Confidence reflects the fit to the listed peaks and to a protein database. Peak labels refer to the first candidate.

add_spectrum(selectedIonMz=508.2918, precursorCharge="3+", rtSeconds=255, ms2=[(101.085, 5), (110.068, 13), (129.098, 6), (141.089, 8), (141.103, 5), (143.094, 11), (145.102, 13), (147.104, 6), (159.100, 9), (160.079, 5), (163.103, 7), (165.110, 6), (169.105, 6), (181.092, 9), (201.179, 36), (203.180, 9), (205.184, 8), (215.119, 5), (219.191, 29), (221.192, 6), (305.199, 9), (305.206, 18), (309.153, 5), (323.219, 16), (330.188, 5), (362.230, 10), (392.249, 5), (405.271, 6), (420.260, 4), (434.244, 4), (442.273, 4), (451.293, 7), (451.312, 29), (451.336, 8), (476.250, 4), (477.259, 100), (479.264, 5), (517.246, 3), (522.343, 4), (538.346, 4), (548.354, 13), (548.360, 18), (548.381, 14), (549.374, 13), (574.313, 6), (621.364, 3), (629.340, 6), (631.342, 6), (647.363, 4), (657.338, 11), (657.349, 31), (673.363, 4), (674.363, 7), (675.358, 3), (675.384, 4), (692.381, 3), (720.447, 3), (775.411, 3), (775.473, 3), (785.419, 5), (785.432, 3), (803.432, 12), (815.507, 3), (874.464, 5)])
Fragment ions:
y1 +K(itraq8): 451.31
y2 +P: 548.38
y4 +AT: 720.45
b1 +(itraq8)-G: 362.23
b2 +D: 477.26
b3 +P: 574.31
b4 +T: 675.36
b5 +Q: 803.43
b6 +A: 874.46
b4-H2O: 657.35
b5-H2O: 785.42
a4: 647.36
Best candidate: (itraq8)-GDPTQATPK(itraq8)
Confidence: secure
Also possible: n/a
Modifications: an iTRAQ 8-plex tag on the N-terminus and an iTRAQ 8-plex tag on K9 | Formula: C52[13C]14H111N17[15N]2O21 | Monoisotopic mass: 1521.8612 Da | Mass error: -5.0 ppm | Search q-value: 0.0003 | From protein: Tyrosinase copper-binding domain-containing protein (Ahy_B03g063277, A0A444ZWV1) | Location: 498-506 | Protein's organism: Arachis hypogaea | Order not fixed by the main ion series: none

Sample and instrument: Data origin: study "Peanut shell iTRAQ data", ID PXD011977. This one is from Arachis hypogaea. Sample conditions: run type: fraction series; material: shell; extract: high-pH reversed-phase peptide fraction; itraq channels: mixed treatment conditions. Proteins were proteolysed with trypsin. The instrument was TripleTOF 5600.